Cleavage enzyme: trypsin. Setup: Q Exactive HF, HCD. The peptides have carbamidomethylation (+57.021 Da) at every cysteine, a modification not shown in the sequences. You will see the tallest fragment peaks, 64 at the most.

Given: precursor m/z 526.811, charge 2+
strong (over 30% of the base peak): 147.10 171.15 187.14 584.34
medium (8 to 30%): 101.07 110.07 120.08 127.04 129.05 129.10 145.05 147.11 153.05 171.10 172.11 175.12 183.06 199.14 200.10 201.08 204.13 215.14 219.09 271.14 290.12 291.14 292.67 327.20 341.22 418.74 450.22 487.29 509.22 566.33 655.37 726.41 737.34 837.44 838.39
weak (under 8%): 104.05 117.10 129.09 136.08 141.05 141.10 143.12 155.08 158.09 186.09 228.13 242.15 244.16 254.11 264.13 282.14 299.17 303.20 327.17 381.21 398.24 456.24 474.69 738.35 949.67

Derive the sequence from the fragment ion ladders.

The precursor sits at m/z 526.811 with charge 2+, so the neutral mass is 1051.607 Da.

Starting from water plus a proton (19.018), the y series reads from the C-terminus:
y1 147.11: +128.09 = K
y2 204.13: +57.02 = G
y3 303.20: +99.07 = V
y5 487.29: +184.09 = a mass that would fit P + S
y6 584.34: +97.05 = P
y7 655.37: +71.03 = A
y8 726.41: +71.04 = A
Last y -> MH+ (whole peptide): 326.20 = a stretch of undetermined residues

b series, read from the N-terminus, starting from a proton (1.007):
b2 199.14: +198.13 = perhaps V + V
b3 327.20: +128.06 = Q
b4 398.24: +71.04 = A
b6 566.33: +168.09 = a mass that would fit A + P

These singly charged ions give only part of the sequence: [gap 198.13]QAAP[gap 184.09]VGK.

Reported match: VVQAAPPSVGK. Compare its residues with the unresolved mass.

198.13 = VV (calculated 198.137)
184.09 = PS (calculated 184.085)
Calculated mass 1051.603 Da; observed 1051.607 Da.

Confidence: very high
Fragment matches: 101.07 is immonium Q | 129.10 is y1-H2O | 147.11 is y1 | 171.15 is a2 | 199.14 is b2 | 204.13 is y2 | 264.13 is internal PPS-H2O | 271.14 is internal QAA | 282.14 is internal PPS | 292.67 is y6^2+ | 299.17 is internal VQA | 303.20 is y3 | 327.20 is b3 | 381.21 is b4-NH3 | 398.24 is b4 | 418.74 is y9-H2O^2+ | 487.29 is y5 | 566.33 is b6 | 584.34 is y6 | 655.37 is y7 | 726.41 is y8 | 837.44 is y9-NH3